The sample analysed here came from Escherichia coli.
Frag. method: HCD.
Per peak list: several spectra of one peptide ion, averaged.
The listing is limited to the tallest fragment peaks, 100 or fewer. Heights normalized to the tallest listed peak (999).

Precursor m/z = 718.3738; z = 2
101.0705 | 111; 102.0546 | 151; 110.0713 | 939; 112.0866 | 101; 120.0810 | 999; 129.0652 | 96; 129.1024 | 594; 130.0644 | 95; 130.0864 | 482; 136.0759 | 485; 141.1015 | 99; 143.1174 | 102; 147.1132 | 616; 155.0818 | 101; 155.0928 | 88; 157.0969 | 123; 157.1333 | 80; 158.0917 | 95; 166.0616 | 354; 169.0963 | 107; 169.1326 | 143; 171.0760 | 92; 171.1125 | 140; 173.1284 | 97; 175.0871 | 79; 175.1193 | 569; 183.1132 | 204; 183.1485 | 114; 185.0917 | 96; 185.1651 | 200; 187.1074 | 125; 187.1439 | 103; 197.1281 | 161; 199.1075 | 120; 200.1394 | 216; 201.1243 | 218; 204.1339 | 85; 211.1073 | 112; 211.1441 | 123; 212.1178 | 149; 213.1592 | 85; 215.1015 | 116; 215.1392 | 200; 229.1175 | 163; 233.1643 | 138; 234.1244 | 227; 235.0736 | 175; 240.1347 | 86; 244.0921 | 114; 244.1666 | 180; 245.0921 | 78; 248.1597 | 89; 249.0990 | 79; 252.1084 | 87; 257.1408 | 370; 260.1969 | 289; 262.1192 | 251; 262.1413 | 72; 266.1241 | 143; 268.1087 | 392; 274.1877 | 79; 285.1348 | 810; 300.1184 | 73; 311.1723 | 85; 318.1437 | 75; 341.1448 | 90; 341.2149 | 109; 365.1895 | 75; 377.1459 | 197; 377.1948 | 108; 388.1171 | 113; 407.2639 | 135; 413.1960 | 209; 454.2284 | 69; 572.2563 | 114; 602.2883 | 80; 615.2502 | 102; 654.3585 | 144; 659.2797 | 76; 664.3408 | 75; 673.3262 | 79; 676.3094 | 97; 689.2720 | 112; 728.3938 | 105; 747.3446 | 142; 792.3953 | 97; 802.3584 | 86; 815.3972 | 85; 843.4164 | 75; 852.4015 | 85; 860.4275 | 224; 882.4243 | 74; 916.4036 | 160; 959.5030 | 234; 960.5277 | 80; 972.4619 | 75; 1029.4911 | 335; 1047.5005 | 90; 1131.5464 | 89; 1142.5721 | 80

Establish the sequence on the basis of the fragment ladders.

The precursor ion (m/z 718.3738, charge 2+) has a neutral mass of 1434.733 Da.

y series | from C-terminus | start H2O + H+ (19.018):
y1 147.1132: +128.0954 = K
y2 260.1969: +113.0837 = L/I
y3 407.2639: +147.0670 = F
Intact peptide (MH+) less the final y ion: 1028.48 = residues left unassigned

b series, N-terminal residue first, counted from a proton (1.007):
b2 285.1348: +284.1275 = a gap consistent with F + H
b3 413.1960: +128.0612 = Q
b5 689.2720: +276.0760 = a gap consistent with E + M(+15.99)
b6 802.3584: +113.0864 = L/I
b7 916.4036: +114.0452 = N
b8 1029.4911: +113.0875 = L/I
(MH+ - H2O) less the final b ion: 388.24 = residues left unassigned

The steps fix [284.1275]Q[276.0760]LNLFLK, where a mass stands for residues that they leave open. L stands for leucine or isoleucine, which have the same mass.

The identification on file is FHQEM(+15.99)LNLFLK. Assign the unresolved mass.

The gap of 284.1275 is FH, calculated 284.127.
The gap of 276.0760 is EM(+15.99), calculated 276.078.
The peptide's calculated mass is 1434.733 Da.

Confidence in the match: secure
Peak annotations:
- 101.0705: imm(Q)
- 102.0546: imm(E)
- 110.0713: imm(H)
- 120.0810: imm(F)
- 129.1024: y(1)-H2O
- 130.0864: y(1)-NH3
- 147.1132: y(1)
- 257.1408: a(2)
- 260.1969: y(2)
- 285.1348: b(2)
- 341.2149: LNL internal
- 407.2639: y(3)
- 413.1960: b(3)
- 689.2720: b(5)
- 802.3584: b(6)
- 852.4015: b(7)-CH4SO
- 916.4036: b(7)
- 1029.4911: b(8)